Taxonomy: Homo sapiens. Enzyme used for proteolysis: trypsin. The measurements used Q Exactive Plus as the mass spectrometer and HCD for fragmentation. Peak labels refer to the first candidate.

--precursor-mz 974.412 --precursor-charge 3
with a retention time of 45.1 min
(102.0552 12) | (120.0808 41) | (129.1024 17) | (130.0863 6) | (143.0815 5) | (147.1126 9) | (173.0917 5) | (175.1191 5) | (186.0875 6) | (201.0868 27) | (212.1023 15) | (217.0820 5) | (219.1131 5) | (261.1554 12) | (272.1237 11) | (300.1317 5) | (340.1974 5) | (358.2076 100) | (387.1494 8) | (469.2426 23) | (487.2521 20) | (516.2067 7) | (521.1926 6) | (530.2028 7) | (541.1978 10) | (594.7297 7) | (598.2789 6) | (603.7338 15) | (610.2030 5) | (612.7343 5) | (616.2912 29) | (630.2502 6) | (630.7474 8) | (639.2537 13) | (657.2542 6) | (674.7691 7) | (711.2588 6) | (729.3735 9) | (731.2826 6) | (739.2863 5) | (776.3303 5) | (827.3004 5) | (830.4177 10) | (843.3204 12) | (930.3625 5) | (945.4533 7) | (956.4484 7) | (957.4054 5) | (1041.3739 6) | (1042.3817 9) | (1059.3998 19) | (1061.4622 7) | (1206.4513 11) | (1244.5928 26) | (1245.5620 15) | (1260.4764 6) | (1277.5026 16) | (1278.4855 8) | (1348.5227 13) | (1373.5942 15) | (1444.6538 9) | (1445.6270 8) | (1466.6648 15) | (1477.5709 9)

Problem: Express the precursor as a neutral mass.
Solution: 2920.214 Da. Working: subtract the proton mass 1.00728 from the m/z, then multiply by 3.

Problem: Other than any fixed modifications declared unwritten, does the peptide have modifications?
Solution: No.

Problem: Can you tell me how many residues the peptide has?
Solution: 27 residues.

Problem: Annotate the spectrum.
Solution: 147.1126 (y(1)), 261.1554 (y(2)), 358.2076 (y(3)), 487.2521 (y(4)), 616.2912 (y(5)), 729.3735 (y(6)), 830.4177 (y(7)), 945.4533 (y(8)), 1244.5928 (y(11)), 1373.5942 (y(12)), 1444.6538 (y(13)), 541.1978 (b(5)), 843.3204 (b(8)), 930.3625 (b(9)), 1059.3998 (b(10)), 530.2028 (b(10)^2+), 1206.4513 (b(11)), 603.7338 (b(11)^2+), 1277.5026 (b(12)), 639.2537 (b(12)^2+), 1348.5227 (b(13)), 674.7691 (b(13)^2+), 1477.5709 (b(14)), 739.2863 (b(14)^2+), 129.1024 (y(1)-18), 130.0863 (y(1)-17), 340.1974 (y(3)-18), 469.2426 (y(4)-18), 598.2789 (y(5)-18), 300.1317 (y(5)-17^2+), 711.2588 (b(7)-18), 1041.3739 (b(10)-18), 1042.3817 (b(10)-17), 521.1926 (b(10)-18^2+), 594.7297 (b(11)-18^2+), 1260.4764 (b(12)-17), 630.2502 (b(12)-18^2+), 630.7474 (b(12)-17^2+), 143.0815 (internal-AA), 173.0917 (internal-AE-28), 186.0875 (internal-GQ), 201.0868 (internal-AE), 212.1023 (internal-PN), 217.0820 (internal-SE), 219.1131 (internal-FA), 272.1237 (internal-AAE), 387.1494 (internal-EAEG), 102.0552 (imm. E), 120.0808 (imm. F)

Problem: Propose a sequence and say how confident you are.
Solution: DSSHNSTNSEFAAEAEGQNDTIEEPNK - very high, 99%

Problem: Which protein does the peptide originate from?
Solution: 3'-5' RNA nuclease TATDN2 (TATDN2, Q93075), residues 143 to 169.

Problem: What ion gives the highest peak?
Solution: Ion y(3) is the peak at m/z 358.2076: the last 3 residues (PNK), charge 1+.

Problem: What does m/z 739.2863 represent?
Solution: You are looking at b(14)^2+ at m/z 739.2863, which corresponds to the first 14 residues (DSSHNSTNSEFAAE), charge 2+.

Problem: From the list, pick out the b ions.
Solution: b5, b8, b9, b10, b11, b12, b13 and b14.